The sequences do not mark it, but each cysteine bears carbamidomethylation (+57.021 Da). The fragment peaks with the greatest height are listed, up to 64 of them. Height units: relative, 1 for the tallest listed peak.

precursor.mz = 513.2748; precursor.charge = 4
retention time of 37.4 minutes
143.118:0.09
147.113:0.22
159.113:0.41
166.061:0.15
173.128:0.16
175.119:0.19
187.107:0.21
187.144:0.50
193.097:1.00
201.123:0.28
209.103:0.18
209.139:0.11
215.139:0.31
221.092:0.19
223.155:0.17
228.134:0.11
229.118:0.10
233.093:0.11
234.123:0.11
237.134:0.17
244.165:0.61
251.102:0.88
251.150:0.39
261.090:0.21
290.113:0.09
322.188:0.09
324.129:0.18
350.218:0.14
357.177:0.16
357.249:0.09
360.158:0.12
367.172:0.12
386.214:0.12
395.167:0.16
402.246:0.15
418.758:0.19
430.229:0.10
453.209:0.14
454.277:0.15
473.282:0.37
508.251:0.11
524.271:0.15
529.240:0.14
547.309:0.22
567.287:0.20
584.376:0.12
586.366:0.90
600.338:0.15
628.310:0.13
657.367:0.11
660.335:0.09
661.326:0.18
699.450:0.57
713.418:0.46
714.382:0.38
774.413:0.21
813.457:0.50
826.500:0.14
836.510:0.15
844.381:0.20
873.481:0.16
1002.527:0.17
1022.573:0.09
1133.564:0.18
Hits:
1) DYIHVTDLADAHILALNR | 99%
Modified residues: none
Formula: C91H144N26O28
Theoretical neutral mass: 2049.0643 Da
Backbone bonds with an ion: 12 of 17
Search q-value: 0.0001
Protein match: UDP-glucose 4-epimerase (galE, L7VM12)
Residues: 221-238
Taxon: Thermoclostridium stercorarium
Observed mass: 2049.070 Da
Order not fixed by the main ion series: D1-H4, T6-D7, L16-N17
Annotation: y_1 = 175.119; a_2 = 251.102; b_2-H2O = 261.090; internal AHI = 322.188; internal DAH = 324.129; internal IHV = 350.218; internal ADAH = 395.167; y_3 = 402.246; y_7 2+ = 418.758; internal HVTD = 453.209; y_8 2+ = 454.277; y_4 = 473.282; b_4 = 529.240; y_10 2+ = 547.309; y_5 = 586.366; b_5 = 628.310; y_6 = 699.450; y_7 = 836.510; b_7 = 844.381; y_9 = 1022.573

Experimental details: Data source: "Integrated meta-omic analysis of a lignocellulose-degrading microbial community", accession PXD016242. Experimental condition: organism: SEM1b microbial consortium (Ruminiclostridium thermocellum, Coprothermobacter proteolyticus, Methanothermobacter thermautotrophicus and others); material: cells from culture; medium: spruce cellulose medium; time: 13 h. Enzyme used for proteolysis: trypsin. How were the spectra acquired? On Q Exactive, using HCD.